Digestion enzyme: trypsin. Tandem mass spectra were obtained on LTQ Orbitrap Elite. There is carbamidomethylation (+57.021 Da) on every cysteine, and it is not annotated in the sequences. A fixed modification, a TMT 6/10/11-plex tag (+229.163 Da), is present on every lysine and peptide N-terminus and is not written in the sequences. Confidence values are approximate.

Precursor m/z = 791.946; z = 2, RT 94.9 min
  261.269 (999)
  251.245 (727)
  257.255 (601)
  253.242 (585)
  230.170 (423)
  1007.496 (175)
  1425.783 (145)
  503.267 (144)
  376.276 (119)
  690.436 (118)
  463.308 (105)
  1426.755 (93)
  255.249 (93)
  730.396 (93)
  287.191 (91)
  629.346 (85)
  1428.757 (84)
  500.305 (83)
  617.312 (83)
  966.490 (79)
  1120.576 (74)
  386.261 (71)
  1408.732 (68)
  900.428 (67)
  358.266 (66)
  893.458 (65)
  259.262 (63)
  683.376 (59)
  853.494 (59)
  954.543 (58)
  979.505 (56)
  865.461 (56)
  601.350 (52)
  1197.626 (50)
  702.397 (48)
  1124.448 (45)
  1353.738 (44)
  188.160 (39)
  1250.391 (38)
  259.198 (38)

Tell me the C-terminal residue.
That is lysine (K).

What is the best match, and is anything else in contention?
GVNETYNLSK, 99%

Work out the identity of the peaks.
376.276: y1; 463.308: y2; 690.436: y4; 853.494: y5; 954.543: y6; 1197.626: y8; 287.191: b1; 386.261: b2; 500.305: b3; 629.346: b4; 730.396: b5; 893.458: b6; 1007.496: b7; 1120.576: b8; 259.198: a1; 358.266: a2; 601.350: a4; 702.397: a5; 865.461: a6; 979.505: a7; 230.170: cleaved tag

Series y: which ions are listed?
y1, y2, y4, y5, y6 and y8.

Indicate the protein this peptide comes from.
protein kinase C (MGAL_10B001496, A0A8B6GB29), residues 809 to 818.